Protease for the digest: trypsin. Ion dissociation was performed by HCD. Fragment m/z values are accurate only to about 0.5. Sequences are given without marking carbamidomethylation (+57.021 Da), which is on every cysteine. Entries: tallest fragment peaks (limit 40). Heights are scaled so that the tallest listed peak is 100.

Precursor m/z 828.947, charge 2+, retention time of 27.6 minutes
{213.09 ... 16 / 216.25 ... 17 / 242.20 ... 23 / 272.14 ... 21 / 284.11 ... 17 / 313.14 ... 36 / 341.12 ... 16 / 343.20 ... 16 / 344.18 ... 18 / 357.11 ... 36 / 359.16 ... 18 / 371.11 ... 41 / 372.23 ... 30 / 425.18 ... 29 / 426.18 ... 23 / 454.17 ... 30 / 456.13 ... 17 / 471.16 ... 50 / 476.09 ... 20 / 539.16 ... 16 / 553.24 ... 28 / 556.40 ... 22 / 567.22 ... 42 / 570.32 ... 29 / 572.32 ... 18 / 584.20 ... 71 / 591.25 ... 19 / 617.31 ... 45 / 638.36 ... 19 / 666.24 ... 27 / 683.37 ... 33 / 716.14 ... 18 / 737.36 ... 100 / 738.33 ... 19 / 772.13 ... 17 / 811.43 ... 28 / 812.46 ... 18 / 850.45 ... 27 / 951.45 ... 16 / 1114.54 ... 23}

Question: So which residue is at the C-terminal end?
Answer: Residue: lysine (K).

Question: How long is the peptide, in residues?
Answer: 14 amino acid residues.

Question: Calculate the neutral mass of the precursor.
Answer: First m/z − 1.00728, then × 2: 1655.879 Da.

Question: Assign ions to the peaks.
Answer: 242.20 is b2; 357.11 is b3; 425.18 is y3; 456.13 is b4; 553.24 is y4; 617.31 is b11^2; 737.36 is y6; 738.33 is y6+i; 850.45 is y7; 951.45 is y8; 1114.54 is y9

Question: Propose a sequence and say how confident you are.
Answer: IKDVSYTLPSKYDK, 99%

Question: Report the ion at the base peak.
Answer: The peak at m/z 737.36 belongs to y6, i.e. the last 6 residues (PSKYDK), charge 1+.

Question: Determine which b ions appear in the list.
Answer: b2, b3, b4 and b11.

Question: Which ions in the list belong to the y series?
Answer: y3, y4, y6, y7, y8 and y9.

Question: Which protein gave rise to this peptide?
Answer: Uncharacterized lipoprotein YcdA (ycdA, O34538), residues 47 to 60.